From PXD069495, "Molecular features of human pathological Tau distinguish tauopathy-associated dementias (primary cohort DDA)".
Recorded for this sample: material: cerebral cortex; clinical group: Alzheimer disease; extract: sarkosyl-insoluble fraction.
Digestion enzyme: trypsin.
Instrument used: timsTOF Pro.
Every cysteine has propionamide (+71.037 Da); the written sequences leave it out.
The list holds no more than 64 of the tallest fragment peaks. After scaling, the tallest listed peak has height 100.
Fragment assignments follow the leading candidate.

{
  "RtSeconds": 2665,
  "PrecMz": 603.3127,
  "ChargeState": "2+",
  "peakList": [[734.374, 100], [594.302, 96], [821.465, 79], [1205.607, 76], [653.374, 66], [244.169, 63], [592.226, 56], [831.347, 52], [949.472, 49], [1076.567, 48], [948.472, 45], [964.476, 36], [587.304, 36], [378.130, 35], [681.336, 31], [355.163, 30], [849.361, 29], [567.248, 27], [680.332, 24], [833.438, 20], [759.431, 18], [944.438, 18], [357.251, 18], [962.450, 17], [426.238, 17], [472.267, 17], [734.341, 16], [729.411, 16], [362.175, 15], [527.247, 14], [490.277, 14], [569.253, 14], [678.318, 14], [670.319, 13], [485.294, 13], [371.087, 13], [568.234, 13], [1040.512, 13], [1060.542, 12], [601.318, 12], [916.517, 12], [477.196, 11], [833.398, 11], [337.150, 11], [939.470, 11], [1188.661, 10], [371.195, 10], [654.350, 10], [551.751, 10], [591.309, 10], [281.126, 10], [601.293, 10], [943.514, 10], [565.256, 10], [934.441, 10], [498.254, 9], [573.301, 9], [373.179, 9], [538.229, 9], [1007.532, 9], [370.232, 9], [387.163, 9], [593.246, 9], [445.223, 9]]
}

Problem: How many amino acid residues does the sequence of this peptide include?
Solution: Residue count: 10.

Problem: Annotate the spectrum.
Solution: y2 +PK at 244.169, y3 +I at 357.251, y4 +D at 472.267, y5 +D at 587.304, y6 +F at 734.374, y7 +V at 833.438, y8 +D at 948.472, y9 +K at 1076.567, b3 +EKD at 373.179, b6 +VFD at 734.341, b7 +D at 849.361, b8 +I at 962.450, b3-H2O at 355.163, b5-H2O at 601.293, b7-H2O at 831.347, b8-H2O at 944.438, parent-H2O++ at 594.302, parent at 1205.607, FDD internal at 378.130, DVFD internal at 477.196, y8 isotope at 949.472

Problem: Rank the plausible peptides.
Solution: {"EKDVFDDIPK": "confident, 99%"}

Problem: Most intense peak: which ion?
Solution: The peak at m/z 734.374 belongs to y6, i.e. the last 6 residues (FDDIPK), charge 1+.